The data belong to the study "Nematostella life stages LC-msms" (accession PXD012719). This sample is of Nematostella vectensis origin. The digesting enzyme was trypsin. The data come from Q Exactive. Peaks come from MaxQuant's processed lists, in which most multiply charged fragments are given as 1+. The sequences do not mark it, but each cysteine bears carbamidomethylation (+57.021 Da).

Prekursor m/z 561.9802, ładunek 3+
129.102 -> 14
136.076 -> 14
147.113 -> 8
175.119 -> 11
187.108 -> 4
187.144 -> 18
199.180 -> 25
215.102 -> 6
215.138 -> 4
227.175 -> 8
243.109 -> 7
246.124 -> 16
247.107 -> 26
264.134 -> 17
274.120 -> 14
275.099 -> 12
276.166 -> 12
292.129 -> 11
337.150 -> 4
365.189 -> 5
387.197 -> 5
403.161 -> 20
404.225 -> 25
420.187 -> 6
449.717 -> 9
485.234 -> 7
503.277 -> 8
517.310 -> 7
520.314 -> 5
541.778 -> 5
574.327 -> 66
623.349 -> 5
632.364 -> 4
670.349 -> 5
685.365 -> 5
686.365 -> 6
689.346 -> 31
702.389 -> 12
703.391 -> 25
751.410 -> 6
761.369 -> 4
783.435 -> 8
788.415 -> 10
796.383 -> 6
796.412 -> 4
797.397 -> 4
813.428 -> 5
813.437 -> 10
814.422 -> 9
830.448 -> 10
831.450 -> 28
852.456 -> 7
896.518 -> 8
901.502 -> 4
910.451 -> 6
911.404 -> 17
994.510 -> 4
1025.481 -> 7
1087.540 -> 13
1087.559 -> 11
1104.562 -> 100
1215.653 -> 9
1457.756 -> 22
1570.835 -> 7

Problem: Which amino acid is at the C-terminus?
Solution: K, that is, lysine.

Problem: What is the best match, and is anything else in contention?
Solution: LLNQKGELVDAGEAVK [99%]

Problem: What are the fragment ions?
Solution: 147.113 = y1, 503.277 = y5, 689.346 = y7, 788.415 = y8, 901.502 = y9, 1087.559 = y11, 1215.653 = y12, 1457.756 = y14, 1570.835 = y15, 227.175 = b2, 783.435 = b7, 896.518 = b8, 129.102 = y1-18, 199.180 = a2